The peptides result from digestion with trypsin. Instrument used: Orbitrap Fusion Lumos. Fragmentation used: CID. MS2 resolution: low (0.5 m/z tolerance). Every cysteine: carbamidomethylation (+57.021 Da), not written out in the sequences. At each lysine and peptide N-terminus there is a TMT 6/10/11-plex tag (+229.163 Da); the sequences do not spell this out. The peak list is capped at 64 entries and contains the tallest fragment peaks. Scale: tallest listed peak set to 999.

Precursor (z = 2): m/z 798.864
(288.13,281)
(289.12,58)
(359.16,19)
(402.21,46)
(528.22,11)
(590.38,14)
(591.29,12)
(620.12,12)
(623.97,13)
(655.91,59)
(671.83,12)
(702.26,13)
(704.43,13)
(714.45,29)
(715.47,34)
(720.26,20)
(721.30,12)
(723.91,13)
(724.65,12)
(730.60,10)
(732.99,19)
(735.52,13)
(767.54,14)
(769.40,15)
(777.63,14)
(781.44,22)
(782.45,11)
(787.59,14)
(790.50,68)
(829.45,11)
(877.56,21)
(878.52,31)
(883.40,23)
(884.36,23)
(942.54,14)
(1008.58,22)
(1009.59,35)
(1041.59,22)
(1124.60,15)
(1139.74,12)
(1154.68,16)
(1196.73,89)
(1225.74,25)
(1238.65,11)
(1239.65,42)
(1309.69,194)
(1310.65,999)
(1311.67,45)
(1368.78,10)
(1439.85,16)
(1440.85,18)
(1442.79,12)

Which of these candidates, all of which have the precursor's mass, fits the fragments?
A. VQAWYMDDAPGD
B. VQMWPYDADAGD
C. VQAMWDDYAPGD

It's A: VQAWYMDDAPGD.

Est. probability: 99%
Marked peaks: y3 288.13; y4 359.16; b4 714.45; y7 720.26; y7 M+1 721.30; b5 877.56; y8 883.40; b6 1008.58; b8 1238.65; b9 1309.69